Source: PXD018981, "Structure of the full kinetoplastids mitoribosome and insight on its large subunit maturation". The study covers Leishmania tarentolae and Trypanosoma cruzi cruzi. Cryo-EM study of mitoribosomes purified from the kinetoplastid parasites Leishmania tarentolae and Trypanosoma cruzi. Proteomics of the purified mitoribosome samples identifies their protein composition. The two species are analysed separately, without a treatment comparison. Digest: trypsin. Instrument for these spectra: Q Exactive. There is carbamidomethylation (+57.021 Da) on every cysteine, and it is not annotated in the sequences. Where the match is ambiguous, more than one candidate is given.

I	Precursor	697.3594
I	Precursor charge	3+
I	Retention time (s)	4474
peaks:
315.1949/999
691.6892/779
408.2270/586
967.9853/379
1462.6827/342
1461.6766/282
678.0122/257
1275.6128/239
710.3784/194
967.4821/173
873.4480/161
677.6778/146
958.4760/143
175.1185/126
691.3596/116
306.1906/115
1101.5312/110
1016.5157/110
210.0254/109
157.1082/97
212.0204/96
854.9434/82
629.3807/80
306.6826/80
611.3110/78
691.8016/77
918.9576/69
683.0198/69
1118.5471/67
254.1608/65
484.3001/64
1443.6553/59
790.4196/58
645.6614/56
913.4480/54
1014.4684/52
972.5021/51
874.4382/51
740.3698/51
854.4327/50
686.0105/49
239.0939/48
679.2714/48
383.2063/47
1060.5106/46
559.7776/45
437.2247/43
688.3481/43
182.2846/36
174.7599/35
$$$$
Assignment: RPEEVVYVSTDADQGLRR [99%]
Elemental formula: C88H144N28O31; Theoretical neutral mass: 2089.0552 Da; Share of listed intensity explained: 78%; Backbone bonds with an ion: 10 of 17
Peak labels: 157.1082: y1-H2O, 175.1185: y1, 254.1608: b2, 306.6826: y5-NH3 2+, 315.1949: y5 2+, 383.2063: b3, 408.2270: y7 2+, 437.2247: b7 2+, 484.3001: y4-NH3, 559.7776: y10 2+, 611.3110: b5, 629.3807: y5, 691.3596: prec-H2O 3+, 691.6892: prec-NH3 3+, 710.3784: b6, 740.3698: y13 2+, 854.4327: y15 2+, 873.4480: b7, 913.4480: y8-NH3, 918.9576: y16 2+, 958.4760: b17 2+, 967.4821: y17 2+, 967.9853: y17 2+ iso1, 972.5021: b8, 1101.5312: y10-NH3, 1118.5471: y10, 1275.6128: b11, 1443.6553: b13-H2O, 1461.6766: b13, 1462.6827: b13 iso1